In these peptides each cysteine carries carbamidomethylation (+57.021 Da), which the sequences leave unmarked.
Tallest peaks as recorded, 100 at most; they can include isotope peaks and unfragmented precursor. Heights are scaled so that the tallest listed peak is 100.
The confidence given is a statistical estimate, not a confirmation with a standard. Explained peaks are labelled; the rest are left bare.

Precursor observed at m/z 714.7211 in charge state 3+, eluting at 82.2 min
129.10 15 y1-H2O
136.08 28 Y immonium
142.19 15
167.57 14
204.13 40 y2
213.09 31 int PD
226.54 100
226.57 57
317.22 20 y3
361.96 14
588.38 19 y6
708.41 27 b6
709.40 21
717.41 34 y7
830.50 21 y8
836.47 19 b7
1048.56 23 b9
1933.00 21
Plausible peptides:
1. KYIFGVQPDYTLEGTLIGK, probability 90%
Precursor error: +0.3 ppm | Cleavages seen: 8 of 18 | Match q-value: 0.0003 | Source protein: Amino acid/amide ABC transporter substrate-binding protein, HAAT family (Ferpe_0633, H9UB69) | Residues: 138-156 | Species: Fervidobacterium pennivorans | Neutral mass: 2141.141 Da | Order not shown by the fragments: K1-V6, P8-D9, Y10-T11, G14-L16, G18-K19

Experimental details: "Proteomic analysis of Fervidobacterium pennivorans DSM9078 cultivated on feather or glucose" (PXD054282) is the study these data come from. Sample origin: Fervidobacterium pennivorans DSM 9078. Sample details: strain: DSM 9078; genome: CP003260. Proteins were subjected to digestion with trypsin. The mass spectrometer was Orbitrap Exploris 480.